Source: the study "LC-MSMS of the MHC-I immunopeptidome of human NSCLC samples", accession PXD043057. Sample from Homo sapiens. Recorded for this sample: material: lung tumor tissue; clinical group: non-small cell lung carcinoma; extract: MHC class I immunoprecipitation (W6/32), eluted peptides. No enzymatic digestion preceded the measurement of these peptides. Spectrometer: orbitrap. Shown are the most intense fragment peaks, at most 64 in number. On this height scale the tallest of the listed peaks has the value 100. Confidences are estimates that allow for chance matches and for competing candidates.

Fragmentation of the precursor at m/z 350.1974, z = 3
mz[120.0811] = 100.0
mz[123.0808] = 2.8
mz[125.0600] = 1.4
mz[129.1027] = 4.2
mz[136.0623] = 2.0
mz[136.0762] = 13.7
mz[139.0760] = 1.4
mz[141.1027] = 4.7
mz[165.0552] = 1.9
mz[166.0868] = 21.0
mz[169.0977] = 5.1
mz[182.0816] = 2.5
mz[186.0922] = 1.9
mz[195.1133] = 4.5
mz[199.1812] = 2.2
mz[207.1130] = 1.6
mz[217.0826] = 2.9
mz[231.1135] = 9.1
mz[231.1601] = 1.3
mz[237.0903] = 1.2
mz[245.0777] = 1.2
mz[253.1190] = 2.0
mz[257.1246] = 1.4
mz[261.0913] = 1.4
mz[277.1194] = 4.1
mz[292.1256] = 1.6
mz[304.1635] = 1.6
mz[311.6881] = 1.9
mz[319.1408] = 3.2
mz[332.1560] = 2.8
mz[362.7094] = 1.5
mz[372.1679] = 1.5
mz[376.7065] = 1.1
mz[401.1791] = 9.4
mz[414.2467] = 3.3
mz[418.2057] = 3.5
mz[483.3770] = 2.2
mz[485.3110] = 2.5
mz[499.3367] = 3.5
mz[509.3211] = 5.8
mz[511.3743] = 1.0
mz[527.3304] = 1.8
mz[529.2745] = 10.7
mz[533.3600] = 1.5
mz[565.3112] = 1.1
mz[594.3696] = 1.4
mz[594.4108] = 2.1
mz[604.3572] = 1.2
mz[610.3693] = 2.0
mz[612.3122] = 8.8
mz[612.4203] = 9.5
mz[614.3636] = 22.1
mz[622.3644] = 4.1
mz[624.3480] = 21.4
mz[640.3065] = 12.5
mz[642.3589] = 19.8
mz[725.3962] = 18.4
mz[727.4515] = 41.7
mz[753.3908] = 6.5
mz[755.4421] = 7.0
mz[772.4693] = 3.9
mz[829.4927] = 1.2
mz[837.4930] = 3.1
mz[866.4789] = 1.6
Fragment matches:
- 166.0868: y1 +F
- 245.0777: b2 +DE
- 401.1791: b3 +R
- 529.2745: b4 +K
- 642.3589: b5 +L
- 755.4421: b6 +I
- 277.1194: y2-NH3
- 624.3480: b5-H2O
- 866.4789: b7-NH3
- 217.0826: a2
- 614.3636: a5
- 727.4515: a6
- 414.2467: internal ERK
- 511.3743: internal RKLI
- 527.3304: internal ERKL
- 120.0811: imm. F
Ranking:
  DERKLIQF	99%
Modified residues: none; Theoretical neutral mass: 1047.5713 Da; Precursor error: -0.9 ppm; Bond coverage: 6 of 7; Organism: Homo sapiens; Residues the ladder does not order: D1-E2